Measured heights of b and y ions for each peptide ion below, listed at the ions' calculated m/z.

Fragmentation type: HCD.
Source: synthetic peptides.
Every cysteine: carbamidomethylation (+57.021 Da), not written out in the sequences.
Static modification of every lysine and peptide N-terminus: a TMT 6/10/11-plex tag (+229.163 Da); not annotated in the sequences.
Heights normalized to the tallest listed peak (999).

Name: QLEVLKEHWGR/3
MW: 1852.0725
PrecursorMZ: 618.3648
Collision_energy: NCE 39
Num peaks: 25
175.119 999 y1
232.140 340 y2
358.229 959 b1
418.220 310 y3
471.313 410 b2
521.293 50 y6^2
555.279 689 y4
577.835 40 y7^2
585.387 470 b6^2
600.355 999 b3
627.369 180 y8^2
649.908 559 b7^2
684.321 210 y5
691.891 90 y9^2
699.424 559 b4
718.437 200 b8^2
748.433 190 y10^2
811.477 40 b9^2
812.508 380 b5
839.988 180 b10^2
1041.579 110 y6
1154.663 110 y7
1253.732 100 y8
1382.774 80 y9
1495.858 70 y10

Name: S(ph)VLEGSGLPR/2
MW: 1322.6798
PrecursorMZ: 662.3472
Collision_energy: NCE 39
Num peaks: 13
175.119 869 y1
272.172 799 y2
385.256 90 y3
397.169 500 b1
442.277 180 y4
496.237 70 b2
586.331 999 y6
609.321 180 b3
715.373 330 y7
738.364 100 b4
828.457 380 y8
927.526 390 y9
939.439 40 b7

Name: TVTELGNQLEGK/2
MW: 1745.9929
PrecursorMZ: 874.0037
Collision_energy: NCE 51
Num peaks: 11
331.218 999 b1
376.276 100 y1
430.286 460 b2
433.297 200 y2
531.334 340 b3
562.340 70 y3
660.377 340 b4
675.424 20 y4
773.461 50 b5
830.482 40 b6
944.525 30 b7

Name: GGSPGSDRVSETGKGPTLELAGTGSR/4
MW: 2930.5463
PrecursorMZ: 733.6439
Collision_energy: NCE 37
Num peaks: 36
175.119 500 y1
431.245 500 b3
472.243 357 b8^2
477.242 214 y5
548.279 357 y6
585.319 143 b5
591.988 214 b14^3
601.665 71 y16^3
610.995 285 b15^3
629.815 214 b11^2
643.346 71 b16^3
661.363 428 y7
672.351 143 b6
677.029 285 b17^3
680.339 71 b12^2
708.849 71 b13^2
714.723 214 b18^3
715.732 642 y19^3
757.738 999 b19^3
786.949 214 y14^2
787.378 500 b7
790.405 285 y8
795.432 357 b20^3
819.111 214 b21^3
834.443 214 y23^3
837.473 357 y15^2
838.118 214 b22^3
863.454 71 y24^3
890.808 71 b24^3
901.994 143 y16^2
903.489 285 y9
919.819 642 b25^3
945.510 428 y17^2
995.044 428 y18^2
1101.590 214 y11
1158.611 214 y12

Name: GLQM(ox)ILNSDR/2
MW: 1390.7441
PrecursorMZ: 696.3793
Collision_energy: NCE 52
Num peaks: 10
175.119 999 y1
287.192 719 b1
290.146 100 y2
377.178 80 y3
400.276 609 b2
491.221 50 y4
528.334 819 b3
604.305 60 y5
675.370 20 b4
717.389 50 y6